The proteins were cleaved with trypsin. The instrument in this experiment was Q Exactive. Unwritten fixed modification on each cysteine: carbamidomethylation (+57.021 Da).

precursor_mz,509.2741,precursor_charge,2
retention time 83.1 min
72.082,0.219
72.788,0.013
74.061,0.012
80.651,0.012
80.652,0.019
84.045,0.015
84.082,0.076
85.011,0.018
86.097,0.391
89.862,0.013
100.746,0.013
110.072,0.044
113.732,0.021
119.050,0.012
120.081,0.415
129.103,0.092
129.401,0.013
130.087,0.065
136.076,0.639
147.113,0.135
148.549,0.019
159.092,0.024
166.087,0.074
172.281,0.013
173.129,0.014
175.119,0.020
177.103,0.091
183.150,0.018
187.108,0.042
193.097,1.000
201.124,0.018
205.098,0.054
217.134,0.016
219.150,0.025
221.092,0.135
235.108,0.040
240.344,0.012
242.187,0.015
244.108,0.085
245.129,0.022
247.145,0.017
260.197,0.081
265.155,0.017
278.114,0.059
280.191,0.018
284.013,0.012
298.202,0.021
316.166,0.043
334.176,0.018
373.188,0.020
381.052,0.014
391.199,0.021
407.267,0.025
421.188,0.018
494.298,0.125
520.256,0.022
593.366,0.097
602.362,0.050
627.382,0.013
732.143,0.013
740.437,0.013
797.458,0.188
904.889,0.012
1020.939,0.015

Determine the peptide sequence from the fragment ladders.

A neutral mass of 1016.534 Da follows from the precursor at m/z 509.2741 with charge 2+.

y ions read from the C-terminal end; the starting point is water plus a proton (19.018):
y1 147.113: +128.095 = K
y2 260.197: +113.084 = L/I
y3 407.267: +147.070 = F
y4 494.298: +87.031 = S
y5 593.366: +99.068 = V
y6 740.437: +147.071 = F
y7 797.458: +57.021 = G
Mass difference, last y ion to MH+: 220.08 = a gap that fits G + Y (order open)

With a proton (1.007) as the starting point, the b ladder from the N-terminus reads:
b2 221.092: +220.085 = a gap that fits G + Y (order open)
b3 278.114: +57.022 = G

Together the steps give [220.085 Da]GFVSFLK, with each open stretch written as its mass. I and L are not distinguished.

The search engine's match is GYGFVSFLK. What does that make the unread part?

Gap 220.085 -> GY (220.085)
Calculated mass 1016.533 Da; observed 1016.534 Da.

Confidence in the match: very strong, 99%
Fragment matches: imm(V) (72.08), imm(K-NH3) (84.08), imm(L/I) (86.10), imm(F) (120.08), y1-H2O (129.10), y1-NH3 (130.09), imm(Y) (136.08), y1 (147.11), internal-GF-CO (177.10), internal-VS (187.11), a2 (193.10), internal-GF (205.10), internal-FV-CO (219.15), b2 (221.09), internal-SF (235.11), y2-H2O (242.19), internal-FV (247.15), y2 (260.20), b3 (278.11), internal-FVS-H2O (316.17), internal-FVS (334.18), internal-GFVS (391.20), y3 (407.27), y4 (494.30), y5 (593.37), y6 (740.44), y7 (797.46)